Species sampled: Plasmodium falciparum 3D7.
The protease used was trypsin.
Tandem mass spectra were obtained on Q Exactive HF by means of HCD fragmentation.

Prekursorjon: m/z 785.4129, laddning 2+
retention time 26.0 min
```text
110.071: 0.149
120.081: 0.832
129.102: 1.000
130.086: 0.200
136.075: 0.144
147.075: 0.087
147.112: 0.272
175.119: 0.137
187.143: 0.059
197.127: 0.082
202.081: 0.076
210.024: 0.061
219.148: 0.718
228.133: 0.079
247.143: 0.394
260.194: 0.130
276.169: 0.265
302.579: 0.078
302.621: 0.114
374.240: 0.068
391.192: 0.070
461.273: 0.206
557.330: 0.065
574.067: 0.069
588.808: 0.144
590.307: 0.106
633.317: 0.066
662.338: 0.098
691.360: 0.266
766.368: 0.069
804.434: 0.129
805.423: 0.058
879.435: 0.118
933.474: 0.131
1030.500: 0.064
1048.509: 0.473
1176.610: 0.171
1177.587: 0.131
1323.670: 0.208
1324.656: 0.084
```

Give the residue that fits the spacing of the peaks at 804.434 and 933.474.
The residue matching the gap of 129.040 is glutamate (E), residue mass 129.043.

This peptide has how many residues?
Its length is 13 residues.

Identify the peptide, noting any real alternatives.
{"FVFKDEITESNIK": 0.99}

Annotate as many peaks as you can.
- y1, 147.112
- y2, 260.194
- y3, 374.240
- y4, 461.273
- y5, 590.307
- y6, 691.360
- y7, 804.434
- y8, 933.474
- y9, 1048.509
- y10, 1176.610
- y10 2+, 588.808
- y11, 1323.670
- y11 2+, 662.338
- b2, 247.143
- b6, 766.368
- y1-H2O, 129.102
- y1-NH3, 130.086
- y9-H2O, 1030.500
- a2, 219.148
- int. SN, 202.081
- int. NI, 228.133
- int. FK, 276.169
- int. FKD, 391.192
- immonium F, 120.081

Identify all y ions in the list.
y1, y2, y3, y4, y5, y6, y7, y8, y9, y10 and y11.

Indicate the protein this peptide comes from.
Thioredoxin-like mero protein (PF3D7_1104400, Q8IIV8), residues 130 to 142.

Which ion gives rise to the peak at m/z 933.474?
The m/z 933.474 peak is y8, meaning the last 8 residues (EITESNIK), charge 1+.

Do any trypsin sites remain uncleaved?
Missed cleavages: 1; C-terminal to K4.